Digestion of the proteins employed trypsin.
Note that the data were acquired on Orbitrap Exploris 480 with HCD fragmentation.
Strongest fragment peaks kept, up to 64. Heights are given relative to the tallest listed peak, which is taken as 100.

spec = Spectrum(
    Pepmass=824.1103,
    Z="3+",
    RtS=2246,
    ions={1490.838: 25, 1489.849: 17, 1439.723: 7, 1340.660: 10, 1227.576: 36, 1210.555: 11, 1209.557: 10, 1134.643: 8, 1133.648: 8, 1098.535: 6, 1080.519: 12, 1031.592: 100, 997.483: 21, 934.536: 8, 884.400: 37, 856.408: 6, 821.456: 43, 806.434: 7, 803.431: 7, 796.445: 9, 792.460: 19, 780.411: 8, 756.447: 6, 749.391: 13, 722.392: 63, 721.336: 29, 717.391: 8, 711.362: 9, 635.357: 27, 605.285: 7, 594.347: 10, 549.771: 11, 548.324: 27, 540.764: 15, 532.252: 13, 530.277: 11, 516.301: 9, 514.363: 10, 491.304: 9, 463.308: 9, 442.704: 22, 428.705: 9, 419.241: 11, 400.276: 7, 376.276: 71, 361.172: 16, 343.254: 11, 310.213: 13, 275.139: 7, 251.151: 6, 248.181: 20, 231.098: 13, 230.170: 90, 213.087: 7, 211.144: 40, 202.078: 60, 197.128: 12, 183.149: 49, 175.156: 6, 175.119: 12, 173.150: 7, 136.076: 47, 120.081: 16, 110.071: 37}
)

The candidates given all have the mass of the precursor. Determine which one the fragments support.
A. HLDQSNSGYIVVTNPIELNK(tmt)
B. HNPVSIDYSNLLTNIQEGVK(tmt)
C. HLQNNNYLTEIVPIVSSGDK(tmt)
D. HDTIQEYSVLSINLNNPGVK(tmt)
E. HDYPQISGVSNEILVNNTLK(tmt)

Candidate C, HLQNNNYLTEIVPIVSSGDK(tmt).

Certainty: high
Peak labels: {"y1": 376.276, "y2": 491.304, "y3": 548.324, "y4": 635.357, "y5": 722.392, "y6": 821.456, "y7": 934.536, "y8": 1031.592, "y8 2+": 516.301, "b2": 251.151, "b6": 721.336, "b6 2+": 361.172, "b7": 884.400, "b7 2+": 442.704, "b8": 997.483, "b9": 1098.535, "b9 2+": 549.771, "b10": 1227.576, "b11": 1340.660, "b12": 1439.723, "b9-H2O": 1080.519, "b9-H2O 2+": 540.764, "b10-H2O": 1209.557, "b10-NH3": 1210.555, "b10-H2O 2+": 605.285, "b12-H2O 2+": 711.362, "a7": 856.408, "int PI-CO": 183.149, "int VP": 197.128, "int PI": 211.144, "int TE-H2O": 213.087, "int TE": 231.098, "int IVP": 310.213, "immonium H": 110.071, "immonium Y": 136.076, "tag ion": 230.170}